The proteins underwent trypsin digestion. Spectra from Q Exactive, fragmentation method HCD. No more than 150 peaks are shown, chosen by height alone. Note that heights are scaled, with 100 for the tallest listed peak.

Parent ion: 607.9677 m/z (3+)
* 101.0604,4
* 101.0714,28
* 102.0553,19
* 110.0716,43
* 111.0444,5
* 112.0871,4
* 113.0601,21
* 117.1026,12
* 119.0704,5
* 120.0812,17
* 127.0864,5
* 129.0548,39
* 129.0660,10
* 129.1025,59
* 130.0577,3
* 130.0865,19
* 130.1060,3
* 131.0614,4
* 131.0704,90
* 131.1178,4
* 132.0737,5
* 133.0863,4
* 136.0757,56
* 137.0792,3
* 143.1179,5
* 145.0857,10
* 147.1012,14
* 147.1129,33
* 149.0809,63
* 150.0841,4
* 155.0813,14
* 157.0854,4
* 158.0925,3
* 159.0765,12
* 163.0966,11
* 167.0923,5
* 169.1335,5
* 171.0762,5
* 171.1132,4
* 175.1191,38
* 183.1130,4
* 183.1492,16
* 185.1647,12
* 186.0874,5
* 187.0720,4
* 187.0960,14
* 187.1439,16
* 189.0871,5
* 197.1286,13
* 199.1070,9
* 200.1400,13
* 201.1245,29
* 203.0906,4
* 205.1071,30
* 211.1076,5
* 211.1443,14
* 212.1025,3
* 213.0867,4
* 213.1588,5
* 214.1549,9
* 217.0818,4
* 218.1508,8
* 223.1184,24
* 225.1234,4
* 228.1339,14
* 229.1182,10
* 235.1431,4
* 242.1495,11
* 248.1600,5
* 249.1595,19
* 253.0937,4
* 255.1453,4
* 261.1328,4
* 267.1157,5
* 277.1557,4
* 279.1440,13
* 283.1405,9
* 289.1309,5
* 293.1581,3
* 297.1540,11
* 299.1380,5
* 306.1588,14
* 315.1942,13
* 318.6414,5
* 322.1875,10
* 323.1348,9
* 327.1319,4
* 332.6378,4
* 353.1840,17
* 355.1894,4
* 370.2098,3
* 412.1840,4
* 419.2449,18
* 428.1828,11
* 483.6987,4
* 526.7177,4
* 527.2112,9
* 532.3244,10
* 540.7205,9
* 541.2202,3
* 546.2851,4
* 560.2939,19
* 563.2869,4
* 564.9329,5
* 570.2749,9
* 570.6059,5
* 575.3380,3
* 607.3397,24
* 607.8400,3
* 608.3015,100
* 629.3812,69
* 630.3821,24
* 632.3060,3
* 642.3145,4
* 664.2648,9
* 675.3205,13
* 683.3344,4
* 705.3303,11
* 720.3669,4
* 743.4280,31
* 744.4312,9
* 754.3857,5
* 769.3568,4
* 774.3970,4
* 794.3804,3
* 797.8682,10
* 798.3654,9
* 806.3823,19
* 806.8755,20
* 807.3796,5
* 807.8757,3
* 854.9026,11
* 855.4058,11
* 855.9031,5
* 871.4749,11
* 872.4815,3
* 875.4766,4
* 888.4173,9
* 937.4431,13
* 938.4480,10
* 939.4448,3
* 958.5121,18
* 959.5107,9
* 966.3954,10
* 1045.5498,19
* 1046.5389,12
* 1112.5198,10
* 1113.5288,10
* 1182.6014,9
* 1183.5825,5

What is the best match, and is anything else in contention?
LPGQEDHSSQNPLIMR
Confidence in the match: almost certain, 99%
Alternatives: -

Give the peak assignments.
- immonium Q, 101.0714
- immonium E, 102.0553
- immonium H, 110.0716
- immonium R-NH3, 112.0871
- y1-NH3, 158.0925
- y1, 175.1191
- a2, 183.1492
- b2, 211.1443
- PGQ internal, 283.1405
- y2-NH3, 289.1309
- y2, 306.1588
- y5²⁺, 315.1942
- PGQE internal, 412.1840
- y3, 419.2449
- PGQED internal, 527.2112
- y4, 532.3244
- y15³⁺, 570.2749
- y15³⁺ iso1, 570.6059
- y5, 629.3812
- y5 iso1, 630.3821
- PGQEDH internal, 664.2648
- y12-NH3²⁺, 705.3303
- y6, 743.4280
- y6 iso1, 744.4312
- y13-NH3²⁺, 769.3568
- y14-NH3²⁺, 797.8682
- y14-NH3²⁺ iso1, 798.3654
- y14²⁺, 806.3823
- y15²⁺, 854.9026
- y15²⁺ iso1, 855.4058
- y15²⁺ iso2, 855.9031
- y7, 871.4749
- y7 iso1, 872.4815
- y8, 958.5121
- y8 iso1, 959.5107
- y9, 1045.5498
- y10, 1182.6014